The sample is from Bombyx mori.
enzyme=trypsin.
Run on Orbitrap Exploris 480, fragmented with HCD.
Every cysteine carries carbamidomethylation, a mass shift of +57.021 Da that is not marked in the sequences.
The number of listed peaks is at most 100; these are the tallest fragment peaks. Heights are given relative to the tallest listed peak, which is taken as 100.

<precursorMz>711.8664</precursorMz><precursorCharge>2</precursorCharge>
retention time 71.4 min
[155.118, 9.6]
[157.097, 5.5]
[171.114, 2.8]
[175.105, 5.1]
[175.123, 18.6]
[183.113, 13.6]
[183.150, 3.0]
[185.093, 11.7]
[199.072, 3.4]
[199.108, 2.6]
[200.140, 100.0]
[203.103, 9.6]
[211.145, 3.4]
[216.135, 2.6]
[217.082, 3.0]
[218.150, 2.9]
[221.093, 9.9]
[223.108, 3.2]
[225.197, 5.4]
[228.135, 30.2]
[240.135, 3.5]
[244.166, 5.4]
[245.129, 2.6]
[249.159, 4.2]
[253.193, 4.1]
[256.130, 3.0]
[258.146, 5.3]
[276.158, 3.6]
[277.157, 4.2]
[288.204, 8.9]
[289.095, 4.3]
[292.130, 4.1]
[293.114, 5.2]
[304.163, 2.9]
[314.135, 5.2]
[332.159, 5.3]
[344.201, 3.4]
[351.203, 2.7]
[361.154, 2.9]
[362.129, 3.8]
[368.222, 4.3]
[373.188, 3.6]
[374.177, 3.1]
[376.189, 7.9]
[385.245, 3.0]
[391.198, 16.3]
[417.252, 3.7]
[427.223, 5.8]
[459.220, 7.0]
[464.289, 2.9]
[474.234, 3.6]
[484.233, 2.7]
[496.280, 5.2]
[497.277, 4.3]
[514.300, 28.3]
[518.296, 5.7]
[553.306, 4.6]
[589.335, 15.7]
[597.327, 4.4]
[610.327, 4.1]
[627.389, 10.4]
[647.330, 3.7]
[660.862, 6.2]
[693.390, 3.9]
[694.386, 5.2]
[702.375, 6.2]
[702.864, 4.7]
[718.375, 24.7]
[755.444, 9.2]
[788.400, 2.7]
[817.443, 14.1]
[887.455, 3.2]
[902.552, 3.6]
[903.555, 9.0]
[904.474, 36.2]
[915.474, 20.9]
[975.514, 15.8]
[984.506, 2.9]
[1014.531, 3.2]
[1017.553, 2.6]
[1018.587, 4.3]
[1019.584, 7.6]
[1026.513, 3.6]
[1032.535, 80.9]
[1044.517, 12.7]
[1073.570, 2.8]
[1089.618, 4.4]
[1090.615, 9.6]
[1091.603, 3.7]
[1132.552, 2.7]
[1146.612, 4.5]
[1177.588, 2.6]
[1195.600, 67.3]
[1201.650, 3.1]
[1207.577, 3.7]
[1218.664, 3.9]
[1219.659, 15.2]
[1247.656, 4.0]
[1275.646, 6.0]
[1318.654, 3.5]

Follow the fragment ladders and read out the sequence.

Converting the precursor at m/z 711.8664 (2+) to neutral mass gives 1421.718 Da.

Reading from the C-terminal end, the y series starts at water plus a proton (19.018):
y2 304.163: +285.145 = maybe E + R, or V + W; order not shown
y3 417.252: +113.089 = L/I
y4 518.296: +101.044 = T
y5 589.335: +71.039 = A
y6 718.375: +129.040 = E
y7 817.443: +99.068 = V
y8 904.474: +87.031 = S
y9 975.514: +71.040 = A
y10 1032.535: +57.021 = G
y11 1195.600: +163.065 = Y
From the final y ion to the full peptide (MH+): 227.13 = maybe A + R, or L/I + N, or Q + V; order not shown

b ions in order from the N-terminus, measured from a proton (1.007):
b2 228.135: +227.128 = maybe A + R, or L/I + N, or Q + V; order not shown
b3 391.198: +163.063 = Y

These steps get as far as <227.128>YGASVEATL<285.145>, leaving the gaps open. Mass does not tell L from I, so L stands for either.

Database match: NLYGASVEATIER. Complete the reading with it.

NL weighs 227.127, for the gap of 227.128.
ER weighs 285.144, for the gap of 285.145.
Calculated mass 1421.715 Da; observed 1421.718 Da.

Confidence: secure
Peaks accounted for: 304.163 y2, 417.252 y3, 518.296 y4, 589.335 y5, 718.375 y6, 817.443 y7, 904.474 y8, 975.514 y9, 1032.535 y10, 1195.600 y11, 228.135 b2, 391.198 b3, 887.455 y8-NH3, 1014.531 y10-H2O, 1177.588 y11-H2O, 373.188 b3-H2O, 200.140 a2, 702.864 precursor-H2O++, 221.093 internal YG, 240.135 internal ASV-H2O, 249.159 internal LY-CO, 258.146 internal ASV, 277.157 internal LY, 292.130 internal YGA
Probable co-eluting peptide: ESYECQLPELR (2+, m/z 712.33): 217.082 b2, 288.204 y2, 514.300 y4, 755.444 y6, 915.474 y7, 1044.517 y8, 1207.577 y9